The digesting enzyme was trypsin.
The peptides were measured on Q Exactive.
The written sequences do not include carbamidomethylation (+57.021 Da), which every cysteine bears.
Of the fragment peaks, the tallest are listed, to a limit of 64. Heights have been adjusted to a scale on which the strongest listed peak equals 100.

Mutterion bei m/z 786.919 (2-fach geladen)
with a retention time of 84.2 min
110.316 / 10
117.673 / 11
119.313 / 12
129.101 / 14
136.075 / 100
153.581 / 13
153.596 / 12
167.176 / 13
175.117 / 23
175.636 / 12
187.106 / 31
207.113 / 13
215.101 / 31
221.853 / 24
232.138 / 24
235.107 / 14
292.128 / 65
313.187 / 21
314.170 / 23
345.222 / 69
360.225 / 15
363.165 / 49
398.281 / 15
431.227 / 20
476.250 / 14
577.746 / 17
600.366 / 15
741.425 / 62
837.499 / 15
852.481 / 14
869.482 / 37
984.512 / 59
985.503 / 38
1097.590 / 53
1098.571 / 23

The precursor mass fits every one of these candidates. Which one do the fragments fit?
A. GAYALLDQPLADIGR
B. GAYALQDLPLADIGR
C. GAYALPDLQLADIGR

A, that is, GAYALLDQPLADIGR.

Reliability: confident, 99%
Explained peaks:
136.075: Imm-Y
175.117: y1
207.113: int(AY-CO)
232.138: y2
235.107: int(AY)
292.128: b3
345.222: y3
363.165: b4
476.250: b5
741.425: y7
869.482: y8
984.512: y9
1097.590: y10